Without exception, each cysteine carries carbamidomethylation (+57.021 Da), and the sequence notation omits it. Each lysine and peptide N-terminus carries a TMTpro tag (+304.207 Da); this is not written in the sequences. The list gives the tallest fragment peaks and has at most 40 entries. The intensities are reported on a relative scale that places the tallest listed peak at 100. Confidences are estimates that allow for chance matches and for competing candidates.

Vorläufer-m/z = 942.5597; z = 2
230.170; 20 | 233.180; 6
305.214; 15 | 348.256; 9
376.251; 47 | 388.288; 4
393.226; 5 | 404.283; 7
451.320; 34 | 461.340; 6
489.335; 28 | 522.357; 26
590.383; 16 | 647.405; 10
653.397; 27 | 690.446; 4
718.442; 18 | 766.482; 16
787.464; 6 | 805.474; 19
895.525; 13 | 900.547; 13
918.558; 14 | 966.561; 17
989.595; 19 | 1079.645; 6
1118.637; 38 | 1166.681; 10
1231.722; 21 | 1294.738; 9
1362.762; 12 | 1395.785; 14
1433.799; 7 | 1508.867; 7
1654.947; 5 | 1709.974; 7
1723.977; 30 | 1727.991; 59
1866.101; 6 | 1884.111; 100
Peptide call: AITGASLAEIMAK (prob. 0.99)
PTMs: only the fixed ones
Chemical formula: C71[13C]14H148N16[15N]4O24S
Matched intensity: 80%
Backbone bonds with an ion: 12 of 12
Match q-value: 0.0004
Protein: Large ribosomal subunit protein eL24 (RPL24, A0A9F2QWU8)
Location: 81-93
Species: Python bivittatus
Precursor neutral mass: 1883.105 Da
Stretches of unproven order: none
Ion assignments:
230.170; 20 <unknown> | 233.180; 6 <unknown>
305.214; 15 <intact tag> | 348.256; 9 <a1>
376.251; 47 <b1> | 388.288; 4 <unknown>
393.226; 5 <unknown> | 404.283; 7 <unknown>
451.320; 34 <y1> | 461.340; 6 <a2>
489.335; 28 <b2> | 522.357; 26 <y2>
590.383; 16 <b3> | 647.405; 10 <b4>
653.397; 27 <y3> | 690.446; 4 <a5>
718.442; 18 <b5> | 766.482; 16 <y4>
787.464; 6 <b6-H2O> | 805.474; 19 <b6>
895.525; 13 <y5> | 900.547; 13 <b7-H2O>
918.558; 14 <b7> | 966.561; 17 <y6>
989.595; 19 <b8> | 1079.645; 6 <y7>
1118.637; 38 <b9> | 1166.681; 10 <y8>
1231.722; 21 <b10> | 1294.738; 9 <y10>
1362.762; 12 <b11> | 1395.785; 14 <y11>
1433.799; 7 <b12> | 1508.867; 7 <y12>
1654.947; 5 <unknown> | 1709.974; 7 <unknown>
1723.977; 30 <unknown> | 1727.991; 59 <unknown>
1866.101; 6 <unknown> | 1884.111; 100 <precursor>

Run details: The sample comes from Python bivittatus. Experimental condition: material: heart ventricle tissue; mixed: pooled feeding timepoints (TMT multiplex). Digestion: trypsin. Data were collected on Q Exactive HF-X. Fragments with a clear isotope pattern were recalculated as singly charged ions.